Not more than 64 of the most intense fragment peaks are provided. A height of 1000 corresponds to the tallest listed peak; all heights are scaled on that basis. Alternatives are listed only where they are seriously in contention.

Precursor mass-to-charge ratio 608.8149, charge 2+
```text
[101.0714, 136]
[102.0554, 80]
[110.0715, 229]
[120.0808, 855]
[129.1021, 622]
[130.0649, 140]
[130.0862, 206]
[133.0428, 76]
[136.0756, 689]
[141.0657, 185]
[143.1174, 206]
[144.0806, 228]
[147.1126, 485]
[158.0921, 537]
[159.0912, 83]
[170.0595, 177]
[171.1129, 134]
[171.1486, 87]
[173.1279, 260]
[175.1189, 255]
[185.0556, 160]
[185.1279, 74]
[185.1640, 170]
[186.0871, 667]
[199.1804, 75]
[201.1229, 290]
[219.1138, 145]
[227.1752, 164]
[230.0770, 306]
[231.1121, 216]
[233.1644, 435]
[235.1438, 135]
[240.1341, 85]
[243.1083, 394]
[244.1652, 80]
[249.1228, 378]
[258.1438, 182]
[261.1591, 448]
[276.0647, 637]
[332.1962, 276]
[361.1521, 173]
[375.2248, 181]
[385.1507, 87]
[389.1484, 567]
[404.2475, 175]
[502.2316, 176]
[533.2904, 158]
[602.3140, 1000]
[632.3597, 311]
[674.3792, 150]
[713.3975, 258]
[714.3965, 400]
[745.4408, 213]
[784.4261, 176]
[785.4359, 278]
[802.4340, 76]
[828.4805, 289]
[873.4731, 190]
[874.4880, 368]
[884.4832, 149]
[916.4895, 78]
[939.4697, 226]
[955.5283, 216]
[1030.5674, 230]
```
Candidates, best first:
* C[+57.0215]DILIPAASEK (99%)
Monoisotopic mass: 1215.6169 Da
Mass error: -1.4 ppm
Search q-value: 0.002
From protein: Glutamate dehydrogenase 1, mitochondrial (GLUD1, P00367)
Species: Homo sapiens
Neutral mass: 1215.615 Da
Peptide ends: one end was not made by the enzyme
Order not shown by the fragments: C1-D2, P6-E10
Peak identities:
102.0554 imm(E)
129.1021 y1-H2O
130.0862 y1-NH3
133.0428 a1
147.1126 y1
240.1341 internal-PAA
258.1438 y2-H2O
276.0647 b2
361.1521 a3
389.1484 b3
502.2316 b4
602.3140 y6
828.4805 y8

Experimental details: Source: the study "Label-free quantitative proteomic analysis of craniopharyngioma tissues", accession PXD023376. Sample source (organism): Homo sapiens. Recorded for this sample: material: tumor tissue; clinical group: papillary craniopharyngioma. Digestion was done with trypsin. Acquisition details: instrument Q Exactive Plus, fragmentation HCD.